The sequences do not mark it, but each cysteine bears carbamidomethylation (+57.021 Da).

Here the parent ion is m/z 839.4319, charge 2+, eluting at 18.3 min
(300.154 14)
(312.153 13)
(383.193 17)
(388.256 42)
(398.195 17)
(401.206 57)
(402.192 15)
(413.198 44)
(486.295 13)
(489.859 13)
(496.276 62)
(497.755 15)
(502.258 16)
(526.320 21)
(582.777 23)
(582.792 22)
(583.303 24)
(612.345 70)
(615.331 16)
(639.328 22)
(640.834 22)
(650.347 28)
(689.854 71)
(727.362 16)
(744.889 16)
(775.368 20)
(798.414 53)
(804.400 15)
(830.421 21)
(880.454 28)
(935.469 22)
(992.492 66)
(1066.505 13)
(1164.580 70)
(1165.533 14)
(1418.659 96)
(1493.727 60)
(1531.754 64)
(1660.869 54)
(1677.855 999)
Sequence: AIDTITAGHADSHQLK (0.99)
Mods: none; Elemental formula: C71H116N22O25; Precursor error: +0.6 ppm; Matched intensity: 83%; Source protein: Amino acid transporter (CCNA_00435, A0A0H3C3Q5); Species: Caulobacter vibrioides; Observed mass: 1676.849 Da; Residues the ladder does not order: A1-I2, S12-H13
Peak labels:
(300.154 14) "b3"
(312.153 13) "?"
(383.193 17) "b4-H2O"
(388.256 42) "y3"
(398.195 17) "?"
(401.206 57) "b4"
(402.192 15) "?"
(413.198 44) "?"
(486.295 13) "?"
(489.859 13) "?"
(496.276 62) "b5-H2O"
(497.755 15) "?"
(502.258 16) "?"
(526.320 21) "?"
(582.777 23) "?"
(582.792 22) "y11^2+"
(583.303 24) "?"
(612.345 70) "y5"
(615.331 16) "b6"
(639.328 22) "y12^2+"
(640.834 22) "?"
(650.347 28) "?"
(689.854 71) "y13^2+"
(727.362 16) "y6"
(744.889 16) "?"
(775.368 20) "?"
(798.414 53) "y7"
(804.400 15) "?"
(830.421 21) "prec-H2O^2+"
(880.454 28) "b9"
(935.469 22) "y8"
(992.492 66) "y9"
(1066.505 13) "b11"
(1164.580 70) "y11"
(1165.533 14) "?"
(1418.659 96) "b14"
(1493.727 60) "y14"
(1531.754 64) "b15"
(1660.869 54) "?"
(1677.855 999) "prec"

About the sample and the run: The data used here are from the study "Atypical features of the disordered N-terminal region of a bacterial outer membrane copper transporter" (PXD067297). The analysed material came from Caulobacter vibrioides NA1000. Recorded for this sample: strain: NA1000; medium: PYE. Digested with trypsin. The instrument was timsTOF Pro.